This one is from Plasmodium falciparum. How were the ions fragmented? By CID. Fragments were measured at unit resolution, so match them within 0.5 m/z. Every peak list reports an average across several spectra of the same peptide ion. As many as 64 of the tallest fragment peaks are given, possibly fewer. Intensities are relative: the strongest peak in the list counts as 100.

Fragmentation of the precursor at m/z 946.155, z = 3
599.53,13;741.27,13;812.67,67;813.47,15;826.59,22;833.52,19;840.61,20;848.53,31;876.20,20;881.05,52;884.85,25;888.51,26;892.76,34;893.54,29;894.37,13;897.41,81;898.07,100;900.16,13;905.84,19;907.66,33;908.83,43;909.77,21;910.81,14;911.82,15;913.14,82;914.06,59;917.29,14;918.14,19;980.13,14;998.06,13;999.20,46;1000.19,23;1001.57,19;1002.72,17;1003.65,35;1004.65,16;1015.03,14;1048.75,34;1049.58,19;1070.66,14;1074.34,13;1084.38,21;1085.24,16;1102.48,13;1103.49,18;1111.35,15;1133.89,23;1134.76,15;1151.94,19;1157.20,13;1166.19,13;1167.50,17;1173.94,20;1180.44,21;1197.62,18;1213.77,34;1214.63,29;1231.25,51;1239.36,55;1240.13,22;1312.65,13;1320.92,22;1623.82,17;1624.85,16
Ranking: {"VPYPNGIVYPLPLTDIHNSLAADNDK": "99%"}
Modified residues: none
Matched intensity: 45%
Bond coverage: 15 of 25
Order not shown by the fragments: P4-N5, G6-I7, P10-L11, P12-T14, H17-N18, S19-L20, N24-K26
Fragment annotation: y25^3 = 913.14, y15^2 = 812.67, y23^2 = 1239.36, y24^3 = 881.05, b23^2 = 1231.25, y18^2 = 999.20, b9 = 1003.65, b11 = 1213.77, y19^2 = 1048.75, b11 13C = 1214.63, y21^2 = 1133.89, y24^2 = 1320.92, y23^3 = 826.59, y10 = 1084.38, b22^2 = 1173.94, b8 = 840.61, y8 = 833.52, y11 = 1197.62, y15 = 1623.82, b9 13C = 1004.65, y10 13C = 1085.24, y15 13C = 1624.85, y11^2 = 599.53, b7 = 741.27, b20^2 = 1102.48, y12 = 1312.65